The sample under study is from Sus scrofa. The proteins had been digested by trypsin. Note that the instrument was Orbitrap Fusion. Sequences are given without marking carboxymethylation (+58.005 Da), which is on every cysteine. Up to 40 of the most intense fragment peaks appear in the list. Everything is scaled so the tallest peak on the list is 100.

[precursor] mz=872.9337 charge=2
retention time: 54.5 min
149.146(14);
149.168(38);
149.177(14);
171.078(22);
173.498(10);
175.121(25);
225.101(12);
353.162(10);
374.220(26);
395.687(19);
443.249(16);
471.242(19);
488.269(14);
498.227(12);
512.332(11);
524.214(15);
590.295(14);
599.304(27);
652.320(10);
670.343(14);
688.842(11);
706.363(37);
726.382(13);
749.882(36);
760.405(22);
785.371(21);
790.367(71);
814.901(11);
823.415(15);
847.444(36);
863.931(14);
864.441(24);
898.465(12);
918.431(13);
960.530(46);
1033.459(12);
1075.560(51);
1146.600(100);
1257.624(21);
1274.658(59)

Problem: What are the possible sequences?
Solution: VFSHQADLSGITDQAR, probability 99%

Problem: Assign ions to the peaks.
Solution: y1 at 175.121; SHQ internal at 353.162; y3 at 374.220; a4 at 443.249; b4 at 471.242; y5 at 590.295; b5 at 599.304; b6 at 670.343; y13²⁺ at 706.363; y14²⁺ at 749.882; y7 at 760.405; b7 at 785.371; y15-NH3²⁺ at 814.901; y15²⁺ at 823.415; y8 at 847.444; p-NH3²⁺ at 864.441; b8 at 898.465; y9 at 960.530; y10 at 1075.560; y11 at 1146.600; y12-NH3 at 1257.624; y12 at 1274.658